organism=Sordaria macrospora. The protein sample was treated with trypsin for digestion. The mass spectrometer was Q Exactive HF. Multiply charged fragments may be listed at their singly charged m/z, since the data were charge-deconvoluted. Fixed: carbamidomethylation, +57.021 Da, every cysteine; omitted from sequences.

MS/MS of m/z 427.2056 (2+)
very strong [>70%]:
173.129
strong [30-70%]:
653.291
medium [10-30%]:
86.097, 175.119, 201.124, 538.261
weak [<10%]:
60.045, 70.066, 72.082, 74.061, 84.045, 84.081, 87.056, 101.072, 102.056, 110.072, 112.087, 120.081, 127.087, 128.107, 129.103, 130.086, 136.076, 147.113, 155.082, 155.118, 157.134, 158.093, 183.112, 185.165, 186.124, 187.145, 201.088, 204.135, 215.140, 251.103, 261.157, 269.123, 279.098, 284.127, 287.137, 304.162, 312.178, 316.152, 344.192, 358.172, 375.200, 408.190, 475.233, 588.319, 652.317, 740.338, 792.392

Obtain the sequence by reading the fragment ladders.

With m/z 427.2056 and charge 2+, the precursor has a neutral mass of 852.397 Da.

y ions: C-terminus first, starting mass water plus a proton (19.018):
y1 175.119: +156.101 = R
y2 304.162: +129.043 = E
y3 375.200: +71.038 = A
y4 538.261: +163.061 = Y
y5 653.291: +115.030 = D
Gap between the last y ion and the whole peptide (MH+): 200.11 = a gap that could be L/I + S, or T + V

b ions, from the N-terminus, starting at a proton (1.007):
b2 201.124: +200.117 = a gap that could be L/I + S, or T + V
b3 316.152: +115.028 = D

Putting the steps together: <200.117>DYAER. This is not a full sequence.

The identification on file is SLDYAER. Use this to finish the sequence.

200.117 = SL (calculated 200.116)
The peptide's calculated mass is 852.398 Da.

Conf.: 0.90
Also possible: LSDYAER (0.10)
Peak annotations (first sequence):
175.119,y1
304.162,y2
375.200,y3
538.261,y4
653.291,y5
201.124,b2
316.152,b3
158.093,y1-NH3
287.137,y2-NH3
358.172,y3-NH3
183.112,b2-H2O
60.045,a1
173.129,a2
201.088,internal AE
251.103,internal DY-CO
279.098,internal DY
84.045,E-H2O immonium
86.097,L/I immonium
102.056,E immonium
112.087,R-NH3 immonium
136.076,Y immonium